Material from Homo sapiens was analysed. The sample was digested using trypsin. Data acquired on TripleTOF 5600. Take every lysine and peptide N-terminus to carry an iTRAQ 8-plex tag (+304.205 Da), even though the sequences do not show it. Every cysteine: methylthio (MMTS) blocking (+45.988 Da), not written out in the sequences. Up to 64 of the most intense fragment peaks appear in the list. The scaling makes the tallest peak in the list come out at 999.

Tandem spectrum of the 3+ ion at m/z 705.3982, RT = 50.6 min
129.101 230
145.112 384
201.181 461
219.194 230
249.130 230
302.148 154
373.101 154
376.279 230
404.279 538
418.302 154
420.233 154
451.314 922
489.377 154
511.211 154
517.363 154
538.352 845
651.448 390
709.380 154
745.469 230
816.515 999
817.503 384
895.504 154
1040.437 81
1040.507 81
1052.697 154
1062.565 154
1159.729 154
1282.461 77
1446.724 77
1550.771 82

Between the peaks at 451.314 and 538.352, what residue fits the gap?
Taking the difference yields 87.038, in agreement with serine (S), residue mass 87.032.

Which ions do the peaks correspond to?
451.31: y1+
538.35: y2+
404.28: b1+
517.36: b2+
745.47: b4+
816.52: b5+
1062.57: b7+
376.28: a1+
489.38: a2+

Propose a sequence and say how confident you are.
VLLDAPCSGTGVISK
Match confidence: very high
Other possibilities: none

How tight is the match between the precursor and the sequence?
Taking 705.3985 as the calculated m/z, the error equals -0.4 ppm.

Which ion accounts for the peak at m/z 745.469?
The ion b4+ gives the peak at m/z 745.469; it corresponds to the first 4 residues (VLLD), charge 1+.